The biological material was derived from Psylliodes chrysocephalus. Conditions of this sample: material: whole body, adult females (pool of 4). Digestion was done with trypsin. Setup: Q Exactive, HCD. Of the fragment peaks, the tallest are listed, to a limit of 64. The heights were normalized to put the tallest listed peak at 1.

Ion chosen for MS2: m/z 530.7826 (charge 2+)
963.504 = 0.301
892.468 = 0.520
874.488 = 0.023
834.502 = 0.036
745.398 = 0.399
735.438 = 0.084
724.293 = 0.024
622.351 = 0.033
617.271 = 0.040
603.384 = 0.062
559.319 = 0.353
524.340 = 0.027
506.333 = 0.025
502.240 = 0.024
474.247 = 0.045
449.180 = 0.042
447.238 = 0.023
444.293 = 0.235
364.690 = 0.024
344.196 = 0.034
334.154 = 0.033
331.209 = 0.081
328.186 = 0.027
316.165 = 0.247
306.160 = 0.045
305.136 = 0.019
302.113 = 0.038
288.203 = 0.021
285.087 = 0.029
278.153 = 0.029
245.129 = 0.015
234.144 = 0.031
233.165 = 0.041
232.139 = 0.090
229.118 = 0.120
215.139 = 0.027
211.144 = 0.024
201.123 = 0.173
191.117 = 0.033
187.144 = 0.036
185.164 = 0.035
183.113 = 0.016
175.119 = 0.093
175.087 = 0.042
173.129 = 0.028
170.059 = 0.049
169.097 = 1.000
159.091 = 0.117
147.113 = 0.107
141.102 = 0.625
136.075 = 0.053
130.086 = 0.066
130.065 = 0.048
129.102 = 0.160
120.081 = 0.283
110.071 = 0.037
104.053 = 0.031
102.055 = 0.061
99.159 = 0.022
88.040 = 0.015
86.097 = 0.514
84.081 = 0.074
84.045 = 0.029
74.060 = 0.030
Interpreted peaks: 86.097 = imm(L/I), 88.040 = imm(D), 120.081 = imm(F), 141.102 = a2, 159.091 = imm(W), 169.097 = b2, 175.119 = y1, 201.123 = int DL-CO, 229.118 = int DL, 232.139 = y2, 302.113 = int WD, 306.160 = int FW-CO, 316.165 = b3, 328.186 = int DLV, 331.209 = y3, 334.154 = int FW, 364.690 = y6-NH3(2+), 444.293 = y4, 449.180 = int FWD, 474.247 = a4, 502.240 = b4, 559.319 = y5, 617.271 = b5, 745.398 = y6, 892.468 = y7, 963.504 = y8
Call: PAFWDLVGR
Posterior probability: 99%
Modifications: none | Chemical formula: C51H73N13O12 | Calculated mass: 1059.5502 Da | Precursor error: +0.5 ppm | Explained intensity: 78% | Bonds covered: 8 of 8 | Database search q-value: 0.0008 | Protein match: ACB domain-containing protein (PSYICH_LOCUS14222, A0A9P0GFW9) | Protein's organism: Psylliodes chrysocephalus | Precursor neutral mass: 1059.551 Da | Residues the ladder does not order: none